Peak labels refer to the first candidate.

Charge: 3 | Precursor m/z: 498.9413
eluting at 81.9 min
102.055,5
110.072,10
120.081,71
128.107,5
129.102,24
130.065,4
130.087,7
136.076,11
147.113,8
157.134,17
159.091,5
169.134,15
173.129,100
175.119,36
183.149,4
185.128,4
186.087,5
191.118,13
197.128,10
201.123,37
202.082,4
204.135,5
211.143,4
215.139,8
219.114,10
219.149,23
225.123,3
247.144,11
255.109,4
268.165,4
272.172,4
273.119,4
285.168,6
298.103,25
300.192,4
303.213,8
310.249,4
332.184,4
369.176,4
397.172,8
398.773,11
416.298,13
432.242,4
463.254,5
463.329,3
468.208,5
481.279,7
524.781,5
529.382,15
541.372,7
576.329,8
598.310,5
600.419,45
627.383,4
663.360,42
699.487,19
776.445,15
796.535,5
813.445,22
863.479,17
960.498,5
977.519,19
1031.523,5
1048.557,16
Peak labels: 175.119 (y1 +R) | 303.213 (y2 +K) | 416.298 (y3 +I) | 576.329 (y4 +C(cam)) | 663.360 (y5 +S) | 332.184 (y5^2+) | 776.445 (y6 +I) | 863.479 (y7 +S) | 432.242 (y7^2+) | 977.519 (y8 +N) | 1048.557 (y9 +A) | 524.781 (y9^2+) | 598.310 (y10^2+ +F) | 201.123 (b2 +SL) | 300.192 (b3 +V) | 960.498 (y8-NH3) | 1031.523 (y9-NH3) | 173.129 (a2) | 186.087 (int. AN) | 191.118 (int. FA-CO) | 202.082 (int. NS) | 219.114 (int. FA) | 219.149 (int. VF-CO) | 247.144 (int. VF) | 255.109 (int. ANS-H2O) | 273.119 (int. ANS) | 120.081 (Imm-F)
Best match: SLVFANSISC(cam)IKR
Confidence: firm, 99%
Modifications: carbamidomethylation on C10
Share of listed intensity explained: 58%
Backbone bonds with an ion: 11 of 12
Source protein: ATP-dependent RNA helicase DDX24 (DDX24, Q9GZR7)
Location: 590-602
Taxon: Homo sapiens
Precursor neutral mass: 1493.802 Da

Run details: The specimen is from Homo sapiens. The sample: strain: HUVEC (primary human umbilical vein endothelial cells); material: endothelial cells; treatment: interleukin 1-beta; extract: nuclear protein fraction; method: label-free DDA, Q Exactive. Protein digestion was performed with trypsin. The spectra were recorded with HCD fragmentation.